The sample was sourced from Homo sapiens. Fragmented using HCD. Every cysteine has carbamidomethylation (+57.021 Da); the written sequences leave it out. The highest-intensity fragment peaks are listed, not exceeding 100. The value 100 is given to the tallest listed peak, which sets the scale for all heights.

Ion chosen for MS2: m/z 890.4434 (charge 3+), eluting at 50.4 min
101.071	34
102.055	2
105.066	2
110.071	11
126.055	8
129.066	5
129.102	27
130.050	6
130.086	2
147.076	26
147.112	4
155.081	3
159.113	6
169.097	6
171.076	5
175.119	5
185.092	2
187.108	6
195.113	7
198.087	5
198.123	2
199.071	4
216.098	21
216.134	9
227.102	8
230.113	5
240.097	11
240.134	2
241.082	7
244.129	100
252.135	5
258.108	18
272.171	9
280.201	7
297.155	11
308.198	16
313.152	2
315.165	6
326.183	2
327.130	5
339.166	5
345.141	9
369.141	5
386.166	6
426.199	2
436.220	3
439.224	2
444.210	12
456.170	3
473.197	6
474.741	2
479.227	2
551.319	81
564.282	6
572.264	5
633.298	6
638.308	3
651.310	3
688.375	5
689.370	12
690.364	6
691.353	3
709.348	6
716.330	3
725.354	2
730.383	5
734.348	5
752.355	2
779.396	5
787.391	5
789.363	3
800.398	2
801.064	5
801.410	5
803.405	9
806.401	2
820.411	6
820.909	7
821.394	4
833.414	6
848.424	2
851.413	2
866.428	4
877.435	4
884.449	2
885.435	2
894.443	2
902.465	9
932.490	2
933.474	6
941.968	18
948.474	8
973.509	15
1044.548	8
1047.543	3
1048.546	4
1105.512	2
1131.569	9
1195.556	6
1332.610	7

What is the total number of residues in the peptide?
The peptide is 27 residues long.

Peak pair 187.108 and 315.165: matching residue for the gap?
Observed difference: 128.057. Matching residue: glutamine (Q). Residue mass: 128.059.

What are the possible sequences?
VSQEQSKPPGPSGASTSAAVDHPPLPQ (prob. 0.99)

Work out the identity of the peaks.
147.08 y1
244.13 y2
551.32 y5
688.38 y6
803.41 y7
902.47 y8
973.51 y9
1044.55 y10
1131.57 y11
941.97 y20 2+
187.11 b2
315.17 b3
444.21 b4
572.26 b5
787.39 b7
884.45 b8
129.07 y1-H2O
130.05 y1-NH3
227.10 y2-NH3
169.10 b2-H2O
297.16 b3-H2O
426.20 b4-H2O
866.43 b8-H2O
159.11 a2
155.08 int. PG
185.09 int. PS
195.11 int. PP
198.09 int. SQ-H2O
198.12 int. SK-H2O
216.10 int. SQ
216.13 int. SK
230.11 int. SAA
240.10 int. QE-H2O
252.14 int. PPG
258.11 int. QE
308.20 int. PPL
313.15 int. PSGA
327.13 int. SQE-H2O
339.17 int. PGPS
345.14 int. SQE
386.17 int. QEQ
436.22 int. PPGPS
473.20 int. SQEQ
101.07 imm. Q
102.06 imm. E
110.07 imm. H

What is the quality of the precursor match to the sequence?
The calculated m/z comes out at 890.4437, for an error of -0.3 ppm.

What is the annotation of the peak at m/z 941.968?
At m/z 941.968 the ion is y20 2+, which denotes the last 20 residues (PPGPSGASTSAAVDHPPLPQ), charge 2+.

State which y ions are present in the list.
y1, y2, y5, y6, y7, y8, y9, y10, y11 and y20.